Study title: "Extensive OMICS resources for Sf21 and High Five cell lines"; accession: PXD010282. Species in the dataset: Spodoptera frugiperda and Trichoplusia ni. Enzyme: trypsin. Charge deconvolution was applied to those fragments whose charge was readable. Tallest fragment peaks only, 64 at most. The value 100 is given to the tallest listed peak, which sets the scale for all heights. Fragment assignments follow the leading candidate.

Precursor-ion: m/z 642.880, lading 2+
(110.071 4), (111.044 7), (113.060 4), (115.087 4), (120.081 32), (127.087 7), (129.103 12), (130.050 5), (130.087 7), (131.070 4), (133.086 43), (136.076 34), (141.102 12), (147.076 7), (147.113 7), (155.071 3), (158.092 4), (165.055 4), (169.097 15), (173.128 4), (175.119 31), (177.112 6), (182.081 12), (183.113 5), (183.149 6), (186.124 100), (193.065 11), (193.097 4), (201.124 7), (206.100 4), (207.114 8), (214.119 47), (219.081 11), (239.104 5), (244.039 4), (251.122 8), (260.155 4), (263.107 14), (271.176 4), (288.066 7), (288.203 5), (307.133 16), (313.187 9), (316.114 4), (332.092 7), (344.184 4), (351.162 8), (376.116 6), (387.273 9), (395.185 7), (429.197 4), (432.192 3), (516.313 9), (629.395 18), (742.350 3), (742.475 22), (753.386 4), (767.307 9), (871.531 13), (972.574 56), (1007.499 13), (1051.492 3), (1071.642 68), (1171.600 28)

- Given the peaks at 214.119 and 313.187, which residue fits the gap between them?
  Peak-to-peak difference 99.068; matches valine (V), residue mass 99.068.

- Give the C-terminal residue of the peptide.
  Arginine (R).

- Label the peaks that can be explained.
    175.119 y1 +R
  288.203 y2 +I
  387.273 y3 +V
  516.313 y4 +E
  629.395 y5 +I
  871.531 y7 +EL
  972.574 y8 +T
  1071.642 y9 +V
  214.119 b2 +NV
  313.187 b3 +V
  158.092 y1-NH3
  271.176 y2-NH3
  186.124 a2
  173.128 int(VT-CO)
  183.113 int(VT-H2O)
  201.124 int(VT)
  344.184 int(TEL)

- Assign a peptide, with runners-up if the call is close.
  NVVTELIEVIR (confidence 0.99)

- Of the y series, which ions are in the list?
  y1, y2, y3, y4, y5, y7, y8 and y9.